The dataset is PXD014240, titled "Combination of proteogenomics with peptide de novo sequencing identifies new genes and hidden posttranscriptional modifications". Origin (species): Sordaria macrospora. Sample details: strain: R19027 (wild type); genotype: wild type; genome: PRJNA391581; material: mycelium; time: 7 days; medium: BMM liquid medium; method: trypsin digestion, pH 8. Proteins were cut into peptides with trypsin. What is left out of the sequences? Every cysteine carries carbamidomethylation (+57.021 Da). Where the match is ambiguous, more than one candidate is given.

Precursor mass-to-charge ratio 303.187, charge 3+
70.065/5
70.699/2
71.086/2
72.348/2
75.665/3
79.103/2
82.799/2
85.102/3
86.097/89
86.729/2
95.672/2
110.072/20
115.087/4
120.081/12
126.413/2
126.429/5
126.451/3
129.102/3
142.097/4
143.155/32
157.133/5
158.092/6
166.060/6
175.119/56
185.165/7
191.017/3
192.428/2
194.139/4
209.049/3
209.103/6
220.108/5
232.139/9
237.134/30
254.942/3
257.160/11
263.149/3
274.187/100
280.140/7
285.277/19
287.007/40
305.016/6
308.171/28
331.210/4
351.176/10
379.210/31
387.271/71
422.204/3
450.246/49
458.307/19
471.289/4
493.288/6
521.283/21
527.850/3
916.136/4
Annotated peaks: 86.10 [immonium L/I], 110.07 [immonium H], 158.09 [y1-NH3+], 175.12 [y1+], 194.14 [y3++], 209.10 [HA internal], 237.13 [b2+], 257.16 [y2-NH3+], 274.19 [y2+], 280.14 [HAA internal], 308.17 [b3+], 351.18 [HAAA internal], 379.21 [b4+], 387.27 [y3+], 450.25 [b5+], 458.31 [y4+], 493.29 [a6+], 521.28 [b6+]
Sequences that fit:
  VHAAAALVR, 99%
Formula: C40H70N14O10
Bond coverage: 7 of 8
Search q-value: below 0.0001
Protein match: Casein kinase II subunit beta (SMACR_04262, A0A8S8ZTH6)
Species: Sordaria macrospora
Residues the ladder does not order: V1-H2